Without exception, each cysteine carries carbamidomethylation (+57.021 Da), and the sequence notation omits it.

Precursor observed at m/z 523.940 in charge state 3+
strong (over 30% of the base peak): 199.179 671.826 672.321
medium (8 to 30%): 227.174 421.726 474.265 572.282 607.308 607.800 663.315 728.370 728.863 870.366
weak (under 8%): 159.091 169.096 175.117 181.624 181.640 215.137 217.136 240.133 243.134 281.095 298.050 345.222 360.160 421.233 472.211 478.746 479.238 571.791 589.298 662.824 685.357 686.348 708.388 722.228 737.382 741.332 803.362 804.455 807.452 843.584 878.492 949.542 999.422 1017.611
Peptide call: IIEAWDRPN[+0.9840]EGIR (confidence 0.99)
Mods: deamidation on N9 | Elemental formula: C69H108N20O22 | Calculated monoisotopic mass: 1568.7947 Da | Intensity explained: 70% | Bonds covered: 11 of 12 | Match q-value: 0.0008 | From protein: Vacuolar protein 8 (VAC8, P39968) | Protein positions: 454-466 | Taxon: Saccharomyces cerevisiae | Precursor neutral mass: 1568.798 Da
Peak labels: 159.091 is immonium W, 175.117 is y1, 199.179 is a2, 215.137 is int IE-CO, 227.174 is b2, 243.134 is int IE, 345.222 is y3, 421.726 is y7 2+, 474.265 is y4, 479.238 is y8 2+, 572.282 is y9 2+, 589.298 is y5, 607.800 is y10 2+, 663.315 is y11-H2O 2+, 672.321 is y11 2+, 686.348 is y6, 728.370 is b6, 728.863 is y12 2+

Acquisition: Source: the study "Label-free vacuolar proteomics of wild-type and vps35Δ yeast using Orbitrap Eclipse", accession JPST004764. Sample from Saccharomyces cerevisiae. The sample: strain: BY4741; material: isolated vacuoles; genotype: vps35 deletion; time: stationary phase. Digestion: trypsin. How were the spectra acquired? On Orbitrap Eclipse, using HCD.